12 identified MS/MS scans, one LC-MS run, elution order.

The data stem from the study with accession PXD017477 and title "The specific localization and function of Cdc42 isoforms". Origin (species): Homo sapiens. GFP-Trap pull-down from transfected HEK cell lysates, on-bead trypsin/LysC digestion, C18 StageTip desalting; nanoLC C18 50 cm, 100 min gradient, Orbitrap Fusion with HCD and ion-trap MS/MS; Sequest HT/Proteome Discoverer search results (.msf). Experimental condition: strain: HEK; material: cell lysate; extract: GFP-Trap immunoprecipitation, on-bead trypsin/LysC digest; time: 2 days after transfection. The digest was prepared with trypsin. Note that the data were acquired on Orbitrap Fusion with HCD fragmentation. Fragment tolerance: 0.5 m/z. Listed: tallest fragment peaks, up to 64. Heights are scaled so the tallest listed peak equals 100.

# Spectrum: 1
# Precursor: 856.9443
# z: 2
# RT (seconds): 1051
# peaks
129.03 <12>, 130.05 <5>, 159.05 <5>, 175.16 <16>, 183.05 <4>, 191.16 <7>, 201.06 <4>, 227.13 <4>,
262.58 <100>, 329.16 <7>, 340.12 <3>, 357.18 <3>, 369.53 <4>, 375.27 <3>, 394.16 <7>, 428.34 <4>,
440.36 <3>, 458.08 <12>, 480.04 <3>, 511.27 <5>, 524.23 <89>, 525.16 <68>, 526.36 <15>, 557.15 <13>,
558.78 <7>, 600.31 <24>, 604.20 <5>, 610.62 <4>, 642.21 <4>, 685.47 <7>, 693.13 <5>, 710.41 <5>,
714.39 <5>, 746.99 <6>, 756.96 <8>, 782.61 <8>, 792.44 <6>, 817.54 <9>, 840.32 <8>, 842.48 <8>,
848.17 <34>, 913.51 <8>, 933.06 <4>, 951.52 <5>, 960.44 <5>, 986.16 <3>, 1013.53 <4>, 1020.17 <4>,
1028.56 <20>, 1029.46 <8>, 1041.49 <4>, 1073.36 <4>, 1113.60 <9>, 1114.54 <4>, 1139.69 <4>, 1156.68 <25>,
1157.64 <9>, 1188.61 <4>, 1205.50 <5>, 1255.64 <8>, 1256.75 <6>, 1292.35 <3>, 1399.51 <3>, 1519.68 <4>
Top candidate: EAKEVKDAEIPEGAAR
Confidence: firm, 99%
Not ruled out: nothing close
Stretches of unproven order: E9-I10, P11-A15
Ion assignments:
m/z 175.16: y(1)
m/z 183.05: b(2)-H2O
m/z 201.06: b(2)
m/z 329.16: b(3)
m/z 357.18: y(4)-NH3
m/z 440.36: b(4)-H2O
m/z 458.08: b(4)
m/z 557.15: b(5) or b(10)++
m/z 600.31: y(6)
m/z 685.47: b(6)
m/z 756.96: y(14)++
m/z 792.44: y(15)++
m/z 842.48: y(8)
m/z 848.17: parent-H2O++
m/z 913.51: y(9)
m/z 1028.56: y(10)
m/z 1029.46: y(10) isotope
m/z 1113.60: b(10)
m/z 1114.54: b(10) isotope
m/z 1139.69: y(11)-NH3
m/z 1156.68: y(11)
m/z 1157.64: y(11) isotope
m/z 1255.64: y(12)
m/z 1256.75: y(12) isotope

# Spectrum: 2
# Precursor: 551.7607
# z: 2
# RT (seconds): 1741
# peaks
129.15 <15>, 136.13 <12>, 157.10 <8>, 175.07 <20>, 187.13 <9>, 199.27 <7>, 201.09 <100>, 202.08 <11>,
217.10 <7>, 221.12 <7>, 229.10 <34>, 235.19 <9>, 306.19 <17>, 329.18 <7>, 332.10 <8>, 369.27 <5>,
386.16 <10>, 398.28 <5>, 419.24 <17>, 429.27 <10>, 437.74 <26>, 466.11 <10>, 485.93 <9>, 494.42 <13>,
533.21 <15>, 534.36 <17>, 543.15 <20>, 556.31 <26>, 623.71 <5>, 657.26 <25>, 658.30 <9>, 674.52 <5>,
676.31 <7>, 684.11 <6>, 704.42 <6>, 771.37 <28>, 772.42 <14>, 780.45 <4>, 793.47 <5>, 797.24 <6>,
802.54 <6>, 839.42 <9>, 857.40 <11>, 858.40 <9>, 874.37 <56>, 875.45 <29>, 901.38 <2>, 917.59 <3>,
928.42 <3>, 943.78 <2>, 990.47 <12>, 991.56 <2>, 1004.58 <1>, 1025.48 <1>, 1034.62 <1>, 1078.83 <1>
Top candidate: DLCNTHLMR
Confidence: good, 90%
Not ruled out: nothing close
Ion assignments:
m/z 157.10: y(1)-H2O
m/z 175.07: y(1)
m/z 201.09: a(2)
m/z 229.10: b(2)
m/z 306.19: y(2)
m/z 329.18: y(5)++
m/z 332.10: b(3)
m/z 386.16: y(6)++
m/z 419.24: y(3)
m/z 437.74: y(7)++
m/z 494.42: y(8)++
m/z 556.31: y(4)
m/z 657.26: y(5)
m/z 658.30: y(5) isotope
m/z 771.37: y(6)
m/z 772.42: y(6) isotope
m/z 780.45: b(7)-NH3
m/z 797.24: b(7)
m/z 857.40: y(7)-NH3
m/z 874.37: y(7)
m/z 875.45: y(7) isotope
m/z 928.42: b(8)

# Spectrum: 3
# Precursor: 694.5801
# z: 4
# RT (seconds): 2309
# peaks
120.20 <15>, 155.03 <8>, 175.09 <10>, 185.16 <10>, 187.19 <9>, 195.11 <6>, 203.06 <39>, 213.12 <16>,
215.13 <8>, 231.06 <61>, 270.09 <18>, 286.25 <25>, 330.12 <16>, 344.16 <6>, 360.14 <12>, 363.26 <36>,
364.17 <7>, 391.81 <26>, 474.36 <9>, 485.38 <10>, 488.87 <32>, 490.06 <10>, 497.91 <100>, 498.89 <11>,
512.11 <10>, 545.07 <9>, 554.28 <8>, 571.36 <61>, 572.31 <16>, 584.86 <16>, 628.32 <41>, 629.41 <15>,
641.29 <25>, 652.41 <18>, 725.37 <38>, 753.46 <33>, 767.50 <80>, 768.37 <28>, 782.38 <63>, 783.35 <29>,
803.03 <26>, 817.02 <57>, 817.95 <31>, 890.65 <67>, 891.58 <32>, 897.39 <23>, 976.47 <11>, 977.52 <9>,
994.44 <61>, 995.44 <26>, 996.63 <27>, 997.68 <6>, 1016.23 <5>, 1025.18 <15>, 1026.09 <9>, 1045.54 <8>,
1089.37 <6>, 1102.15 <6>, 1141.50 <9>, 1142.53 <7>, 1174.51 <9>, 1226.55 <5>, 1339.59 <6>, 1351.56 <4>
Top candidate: TEVVCKQCEAHLGHVFPDGPGPNGQR
Confidence: good, 90%
Not ruled out: nothing close
Ion assignments:
m/z 120.20: F immonium
m/z 175.09: y(1)
m/z 203.06: a(2)
m/z 213.12: b(2)-H2O
m/z 215.13: b(4)++
m/z 231.06: b(2)
m/z 286.25: y(5)++
m/z 330.12: b(3)
m/z 360.14: y(3)
m/z 363.26: y(7)++
m/z 391.81: y(8)++
m/z 474.36: y(4)
m/z 497.91: y(10)++
m/z 554.28: y(5)-NH3
m/z 571.36: y(5)
m/z 572.31: y(5) isotope
m/z 628.32: y(6)
m/z 629.41: y(6) isotope
m/z 725.37: y(7)
m/z 782.38: y(8)
m/z 783.35: y(8) isotope
m/z 897.39: y(9)
m/z 976.47: y(10)-H2O
m/z 994.44: y(10)
m/z 995.44: y(10) isotope
m/z 1141.50: y(11)
m/z 1174.51: y(22)++

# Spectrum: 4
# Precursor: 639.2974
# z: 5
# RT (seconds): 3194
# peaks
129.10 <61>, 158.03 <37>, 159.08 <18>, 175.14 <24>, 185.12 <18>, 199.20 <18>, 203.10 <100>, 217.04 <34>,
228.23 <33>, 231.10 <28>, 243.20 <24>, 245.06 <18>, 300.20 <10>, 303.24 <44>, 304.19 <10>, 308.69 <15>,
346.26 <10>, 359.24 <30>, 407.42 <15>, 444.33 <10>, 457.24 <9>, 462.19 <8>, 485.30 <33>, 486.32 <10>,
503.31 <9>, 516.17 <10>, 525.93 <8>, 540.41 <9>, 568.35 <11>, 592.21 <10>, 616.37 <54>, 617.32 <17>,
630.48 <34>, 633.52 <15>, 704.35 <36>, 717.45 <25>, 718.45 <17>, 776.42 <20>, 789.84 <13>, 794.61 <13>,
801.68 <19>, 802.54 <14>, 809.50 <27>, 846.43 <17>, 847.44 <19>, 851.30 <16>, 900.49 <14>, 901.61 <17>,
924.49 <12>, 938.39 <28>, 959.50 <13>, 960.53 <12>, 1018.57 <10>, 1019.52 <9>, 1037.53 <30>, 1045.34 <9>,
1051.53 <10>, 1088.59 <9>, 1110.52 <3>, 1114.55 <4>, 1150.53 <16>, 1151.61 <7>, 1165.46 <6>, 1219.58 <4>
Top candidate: MVDENCVGFDHTVKPVSDMELETPTDKR
Confidence: good, 90%
Not ruled out: nothing close
Ion assignments:
m/z 175.14: y(1)
m/z 203.10: a(2)
m/z 231.10: b(2)
m/z 303.24: y(2)
m/z 308.69: y(5)++
m/z 346.26: b(3)
m/z 359.24: y(6)++
m/z 457.24: b(4)-H2O
m/z 525.93: b(14)+++
m/z 616.37: y(5)
m/z 617.32: y(5) isotope
m/z 717.45: y(6)
m/z 801.68: y(21)+++
m/z 809.50: y(14)++
m/z 846.43: y(7)
m/z 959.50: y(8)
m/z 1088.59: y(9)
m/z 1110.52: b(10)
m/z 1219.58: y(10)

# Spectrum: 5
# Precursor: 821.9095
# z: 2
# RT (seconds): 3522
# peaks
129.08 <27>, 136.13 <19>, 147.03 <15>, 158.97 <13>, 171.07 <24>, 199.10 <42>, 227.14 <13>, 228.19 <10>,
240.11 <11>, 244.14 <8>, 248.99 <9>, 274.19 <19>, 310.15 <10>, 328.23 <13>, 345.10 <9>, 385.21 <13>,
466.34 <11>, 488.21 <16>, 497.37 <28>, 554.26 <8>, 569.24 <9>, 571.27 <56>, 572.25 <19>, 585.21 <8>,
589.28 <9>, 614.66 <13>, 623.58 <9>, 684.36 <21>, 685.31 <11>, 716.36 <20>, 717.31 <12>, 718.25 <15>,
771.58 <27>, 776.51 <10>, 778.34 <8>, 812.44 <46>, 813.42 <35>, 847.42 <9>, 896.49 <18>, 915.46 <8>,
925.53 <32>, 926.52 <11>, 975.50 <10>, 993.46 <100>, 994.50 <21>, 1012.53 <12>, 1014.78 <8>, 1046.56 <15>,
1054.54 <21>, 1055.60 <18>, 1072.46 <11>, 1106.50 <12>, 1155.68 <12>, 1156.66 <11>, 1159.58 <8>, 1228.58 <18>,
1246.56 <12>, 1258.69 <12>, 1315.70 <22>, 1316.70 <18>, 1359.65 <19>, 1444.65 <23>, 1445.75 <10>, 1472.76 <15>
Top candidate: TPEGCTEIQLPAEVR
Confidence: good, 90%
Not ruled out: nothing close
Ion assignments:
m/z 171.07: a(2)
m/z 199.10: b(2)
m/z 274.19: y(2)
m/z 310.15: b(3)-H2O
m/z 328.23: b(3)
m/z 385.21: b(4) or y(3)-H2O
m/z 488.21: b(5)
m/z 554.26: y(5)-NH3
m/z 571.27: y(5)
m/z 572.25: y(5) isotope
m/z 589.28: b(6)
m/z 684.36: y(6)
m/z 685.31: y(6) isotope
m/z 718.25: b(7)
m/z 771.58: y(14)++
m/z 812.44: y(7)
m/z 925.53: y(8)
m/z 926.52: y(8) isotope
m/z 1054.54: y(9)
m/z 1055.60: y(9) isotope
m/z 1072.46: b(10)
m/z 1155.68: y(10)
m/z 1156.66: y(10) isotope
m/z 1258.69: y(11)
m/z 1315.70: y(12)
m/z 1316.70: y(12) isotope
m/z 1444.65: y(13)
m/z 1445.75: y(13) isotope

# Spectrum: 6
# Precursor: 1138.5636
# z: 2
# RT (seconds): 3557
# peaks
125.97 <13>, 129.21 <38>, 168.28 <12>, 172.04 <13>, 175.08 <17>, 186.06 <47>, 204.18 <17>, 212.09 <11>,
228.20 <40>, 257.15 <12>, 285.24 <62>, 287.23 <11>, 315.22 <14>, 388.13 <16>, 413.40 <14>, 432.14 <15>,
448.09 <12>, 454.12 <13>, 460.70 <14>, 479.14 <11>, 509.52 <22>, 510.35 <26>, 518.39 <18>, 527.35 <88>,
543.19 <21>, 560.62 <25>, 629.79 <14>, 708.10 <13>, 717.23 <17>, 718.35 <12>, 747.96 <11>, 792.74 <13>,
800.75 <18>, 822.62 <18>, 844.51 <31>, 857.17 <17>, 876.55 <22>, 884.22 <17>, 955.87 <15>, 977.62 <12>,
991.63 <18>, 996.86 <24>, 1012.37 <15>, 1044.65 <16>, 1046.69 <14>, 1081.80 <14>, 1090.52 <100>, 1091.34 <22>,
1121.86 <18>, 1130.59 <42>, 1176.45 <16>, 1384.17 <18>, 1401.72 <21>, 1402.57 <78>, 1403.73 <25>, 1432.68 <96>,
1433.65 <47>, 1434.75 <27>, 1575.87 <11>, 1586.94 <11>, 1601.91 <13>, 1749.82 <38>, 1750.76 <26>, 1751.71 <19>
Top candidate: GQVKNPGYPQSEGLLGECMIR
Confidence: good, 90%
Not ruled out: nothing close
Ion assignments:
m/z 175.08: y(1)
m/z 186.06: b(2)
m/z 257.15: a(3)
m/z 285.24: b(3)
m/z 413.40: b(4)
m/z 510.35: b(5)-NH3
m/z 527.35: b(5)
m/z 844.51: b(8)
m/z 991.63: y(9)
m/z 1432.68: y(13)
m/z 1433.65: y(13) isotope
m/z 1749.82: y(16)
m/z 1750.76: y(16) isotope

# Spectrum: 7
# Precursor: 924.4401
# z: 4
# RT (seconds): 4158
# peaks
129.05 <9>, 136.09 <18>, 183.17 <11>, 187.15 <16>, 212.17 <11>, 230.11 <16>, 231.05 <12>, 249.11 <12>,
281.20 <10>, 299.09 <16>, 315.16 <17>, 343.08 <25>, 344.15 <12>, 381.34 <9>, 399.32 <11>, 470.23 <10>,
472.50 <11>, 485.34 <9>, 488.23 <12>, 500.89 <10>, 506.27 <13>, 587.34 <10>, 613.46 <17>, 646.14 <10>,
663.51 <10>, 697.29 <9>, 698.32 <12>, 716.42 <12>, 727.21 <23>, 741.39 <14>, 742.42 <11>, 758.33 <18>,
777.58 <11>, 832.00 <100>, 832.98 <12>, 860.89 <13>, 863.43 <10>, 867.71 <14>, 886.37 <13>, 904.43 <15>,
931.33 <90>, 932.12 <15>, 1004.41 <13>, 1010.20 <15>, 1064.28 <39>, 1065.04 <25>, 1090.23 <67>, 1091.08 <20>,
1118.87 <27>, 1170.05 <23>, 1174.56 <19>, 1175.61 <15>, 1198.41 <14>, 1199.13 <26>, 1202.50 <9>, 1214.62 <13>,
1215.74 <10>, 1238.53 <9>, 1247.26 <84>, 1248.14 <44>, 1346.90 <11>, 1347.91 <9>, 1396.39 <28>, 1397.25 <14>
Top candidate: FTLGSPLTSPGGSPGGCPGEETWHQQYGLGHSLSPR
Confidence: good, 90%
Not ruled out: nothing close
Ion assignments:
m/z 136.09: Y immonium
m/z 249.11: b(2)
m/z 472.50: y(4)
m/z 488.23: b(5)-H2O
m/z 506.27: b(5)
m/z 698.32: b(7)-H2O
m/z 716.42: b(7)
m/z 727.21: y(19)+++
m/z 832.00: y(23)+++
m/z 860.89: y(24)+++
m/z 886.37: b(9)-H2O
m/z 904.43: b(9)
m/z 931.33: y(27)+++
m/z 1064.28: y(31)+++
m/z 1090.23: y(19)++
m/z 1170.05: y(21)++
m/z 1174.56: b(35)+++ or a(13)
m/z 1198.41: y(22)++
m/z 1202.50: b(13)
m/z 1214.62: y(11)
m/z 1215.74: y(11) isotope
m/z 1247.26: y(23)++
m/z 1396.39: y(27)++

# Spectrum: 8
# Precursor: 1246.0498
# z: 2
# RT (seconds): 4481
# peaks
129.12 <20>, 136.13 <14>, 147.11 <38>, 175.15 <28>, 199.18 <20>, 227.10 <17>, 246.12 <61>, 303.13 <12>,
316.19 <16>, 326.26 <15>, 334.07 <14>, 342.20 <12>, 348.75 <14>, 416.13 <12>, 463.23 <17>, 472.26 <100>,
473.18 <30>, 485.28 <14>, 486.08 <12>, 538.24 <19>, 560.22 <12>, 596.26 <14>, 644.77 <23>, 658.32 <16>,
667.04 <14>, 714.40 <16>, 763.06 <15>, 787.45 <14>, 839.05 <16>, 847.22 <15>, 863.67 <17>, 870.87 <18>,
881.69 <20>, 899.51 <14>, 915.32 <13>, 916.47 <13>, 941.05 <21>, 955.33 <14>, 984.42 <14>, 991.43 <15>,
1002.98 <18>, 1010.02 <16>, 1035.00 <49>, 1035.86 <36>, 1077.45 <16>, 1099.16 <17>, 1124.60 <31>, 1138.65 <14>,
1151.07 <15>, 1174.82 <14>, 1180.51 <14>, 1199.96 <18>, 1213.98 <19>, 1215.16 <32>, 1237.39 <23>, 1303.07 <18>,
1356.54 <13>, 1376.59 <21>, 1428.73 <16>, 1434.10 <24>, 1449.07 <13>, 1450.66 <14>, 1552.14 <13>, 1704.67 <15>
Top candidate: [+42.0106]-MELGSCLEGGREAAEEEGEPEVK
Confidence: good, 90%
Not ruled out: nothing close
Ion assignments:
m/z 129.12: y(1)-H2O
m/z 147.11: y(1)
m/z 246.12: y(2)
m/z 303.13: b(2)
m/z 416.13: b(3)
m/z 472.26: y(4)
m/z 560.22: b(5)
m/z 658.32: y(6)
m/z 787.45: y(7)
m/z 991.43: a(10)
m/z 1010.02: y(19)++
m/z 1428.73: b(14)-H2O
m/z 1704.67: b(16)

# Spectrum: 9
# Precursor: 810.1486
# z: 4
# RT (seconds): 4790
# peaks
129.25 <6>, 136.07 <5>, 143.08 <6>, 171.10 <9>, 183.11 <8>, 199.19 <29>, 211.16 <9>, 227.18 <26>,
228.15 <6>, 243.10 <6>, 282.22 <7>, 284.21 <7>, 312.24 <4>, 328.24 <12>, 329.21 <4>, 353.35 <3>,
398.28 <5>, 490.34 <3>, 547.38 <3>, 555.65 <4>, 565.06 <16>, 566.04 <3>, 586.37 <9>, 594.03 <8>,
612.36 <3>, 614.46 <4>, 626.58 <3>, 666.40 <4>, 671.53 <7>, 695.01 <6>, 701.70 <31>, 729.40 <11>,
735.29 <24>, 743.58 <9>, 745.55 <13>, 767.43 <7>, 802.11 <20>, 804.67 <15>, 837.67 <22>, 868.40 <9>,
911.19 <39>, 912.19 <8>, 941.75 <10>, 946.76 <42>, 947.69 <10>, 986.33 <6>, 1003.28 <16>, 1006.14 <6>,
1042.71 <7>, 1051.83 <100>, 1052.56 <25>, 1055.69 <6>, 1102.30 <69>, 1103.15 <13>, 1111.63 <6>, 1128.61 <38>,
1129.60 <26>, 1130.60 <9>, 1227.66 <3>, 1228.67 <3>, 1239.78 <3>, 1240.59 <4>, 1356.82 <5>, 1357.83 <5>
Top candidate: LGLNQCMSGIINHEAYHEVPYTTSFTLAK
Confidence: good, 90%
Not ruled out: nothing close
Ion assignments:
m/z 129.25: y(1)-H2O
m/z 136.07: Y immonium
m/z 143.08: a(2)
m/z 171.10: b(2)
m/z 284.21: b(3)
m/z 398.28: b(4)
m/z 565.06: y(10)++
m/z 612.36: b(6)-NH3
m/z 614.46: y(11)++
m/z 666.40: y(6)
m/z 767.43: y(7)
m/z 868.40: y(8)
m/z 941.75: b(17)++ or y(25)-H2O+++
m/z 1006.14: b(18)++
m/z 1055.69: b(19)++
m/z 1102.30: y(19)-H2O++
m/z 1128.61: y(10)
m/z 1129.60: y(10) isotope
m/z 1239.78: y(22)++

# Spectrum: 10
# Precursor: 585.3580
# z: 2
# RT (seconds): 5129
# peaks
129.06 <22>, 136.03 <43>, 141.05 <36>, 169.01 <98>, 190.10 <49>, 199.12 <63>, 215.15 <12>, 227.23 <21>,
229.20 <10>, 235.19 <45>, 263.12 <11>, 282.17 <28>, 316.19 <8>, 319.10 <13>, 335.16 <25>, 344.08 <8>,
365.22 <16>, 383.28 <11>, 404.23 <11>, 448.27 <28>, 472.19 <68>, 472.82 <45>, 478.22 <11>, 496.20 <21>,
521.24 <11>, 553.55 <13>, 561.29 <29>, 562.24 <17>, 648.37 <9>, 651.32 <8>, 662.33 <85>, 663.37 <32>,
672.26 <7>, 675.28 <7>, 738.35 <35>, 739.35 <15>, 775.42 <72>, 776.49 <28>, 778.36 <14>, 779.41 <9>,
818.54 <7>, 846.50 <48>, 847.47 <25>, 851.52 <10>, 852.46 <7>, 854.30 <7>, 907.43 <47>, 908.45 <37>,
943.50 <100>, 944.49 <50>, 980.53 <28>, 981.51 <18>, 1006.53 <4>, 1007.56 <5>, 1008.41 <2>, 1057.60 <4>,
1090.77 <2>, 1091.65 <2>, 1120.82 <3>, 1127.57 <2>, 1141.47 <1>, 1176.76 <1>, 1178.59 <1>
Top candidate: LLPAITILGCR
Confidence: good, 90%
Not ruled out: nothing close
Ion assignments:
m/z 199.12: a(2)
m/z 227.23: b(2)
m/z 335.16: y(3)
m/z 448.27: y(4)
m/z 472.19: y(9)++
m/z 561.29: y(5)
m/z 662.33: y(6)
m/z 663.37: y(6) isotope
m/z 775.42: y(7)
m/z 776.49: y(7) isotope
m/z 818.54: b(8)-NH3
m/z 846.50: y(8)
m/z 847.47: y(8) isotope
m/z 943.50: y(9)
m/z 944.49: y(9) isotope

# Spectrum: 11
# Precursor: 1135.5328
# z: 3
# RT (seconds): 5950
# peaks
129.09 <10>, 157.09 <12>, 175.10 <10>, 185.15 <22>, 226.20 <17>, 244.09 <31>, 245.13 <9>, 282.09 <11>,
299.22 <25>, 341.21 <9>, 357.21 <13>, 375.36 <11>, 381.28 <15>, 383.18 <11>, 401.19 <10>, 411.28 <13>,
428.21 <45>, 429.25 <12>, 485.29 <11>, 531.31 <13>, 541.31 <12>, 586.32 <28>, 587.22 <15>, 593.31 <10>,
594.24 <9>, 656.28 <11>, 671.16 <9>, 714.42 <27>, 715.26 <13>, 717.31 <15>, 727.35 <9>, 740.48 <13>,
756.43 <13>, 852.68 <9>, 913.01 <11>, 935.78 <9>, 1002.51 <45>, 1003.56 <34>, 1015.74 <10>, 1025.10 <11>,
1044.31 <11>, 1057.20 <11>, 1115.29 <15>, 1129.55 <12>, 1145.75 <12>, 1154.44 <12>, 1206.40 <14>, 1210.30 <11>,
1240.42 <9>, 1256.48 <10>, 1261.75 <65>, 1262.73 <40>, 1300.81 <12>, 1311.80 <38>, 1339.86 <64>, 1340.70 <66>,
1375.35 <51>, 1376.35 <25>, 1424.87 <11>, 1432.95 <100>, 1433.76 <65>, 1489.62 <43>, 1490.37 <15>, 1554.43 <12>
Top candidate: ALNEIDAGVCEELTYEEIRDTYPEEYALR
Confidence: good, 90%
Not ruled out: nothing close
Ion assignments:
m/z 157.09: a(2) or y(1)-H2O
m/z 175.10: y(1)
m/z 185.15: b(2)
m/z 282.09: b(3)-NH3
m/z 299.22: b(3)
m/z 341.21: y(3)-H2O
m/z 411.28: b(4)-NH3
m/z 428.21: b(4)
m/z 429.25: b(4) isotope
m/z 541.31: b(5)
m/z 656.28: b(6)
m/z 727.35: b(7)
m/z 756.43: a(8)
m/z 1129.55: parent-H2O+++
m/z 1145.75: y(18)++
m/z 1210.30: y(19)++
m/z 1256.48: y(10)
m/z 1261.75: y(20)++
m/z 1339.86: y(22)++
m/z 1340.70: b(13)-NH3
m/z 1375.35: y(23)++
m/z 1432.95: y(24)++
m/z 1489.62: y(25)++

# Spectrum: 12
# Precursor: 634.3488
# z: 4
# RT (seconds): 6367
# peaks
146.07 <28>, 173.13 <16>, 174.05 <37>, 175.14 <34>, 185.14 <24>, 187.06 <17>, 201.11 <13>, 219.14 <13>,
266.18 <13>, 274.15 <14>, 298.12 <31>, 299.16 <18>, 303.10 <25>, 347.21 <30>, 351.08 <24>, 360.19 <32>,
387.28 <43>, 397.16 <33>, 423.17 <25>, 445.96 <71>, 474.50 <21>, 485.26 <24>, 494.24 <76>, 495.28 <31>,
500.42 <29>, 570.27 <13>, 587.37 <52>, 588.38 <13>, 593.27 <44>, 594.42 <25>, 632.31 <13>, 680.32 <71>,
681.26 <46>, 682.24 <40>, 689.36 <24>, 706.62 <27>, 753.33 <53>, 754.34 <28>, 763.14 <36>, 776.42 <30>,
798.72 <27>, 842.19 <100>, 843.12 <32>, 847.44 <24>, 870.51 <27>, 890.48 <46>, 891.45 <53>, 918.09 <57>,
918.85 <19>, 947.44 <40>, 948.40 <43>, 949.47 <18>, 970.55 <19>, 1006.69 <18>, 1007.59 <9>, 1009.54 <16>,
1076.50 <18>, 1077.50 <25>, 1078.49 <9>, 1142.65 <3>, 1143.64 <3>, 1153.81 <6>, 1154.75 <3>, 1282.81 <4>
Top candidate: DATHQEAVSALLRPCLELSLLVR
Confidence: good, 90%
Not ruled out: nothing close
Ion assignments:
m/z 175.14: y(1)
m/z 187.06: b(2)
m/z 274.15: y(2)
m/z 387.28: y(3)
m/z 500.42: y(4)
m/z 570.27: y(5)-NH3
m/z 587.37: y(5)
m/z 588.38: y(5) isotope
m/z 706.62: y(12)++
m/z 753.33: b(7)
m/z 754.34: b(7) isotope
m/z 763.14: y(13)++
m/z 798.72: y(14)++
m/z 842.19: y(15)++
m/z 891.45: y(16)++
m/z 918.09: b(17)++
m/z 1142.65: y(10)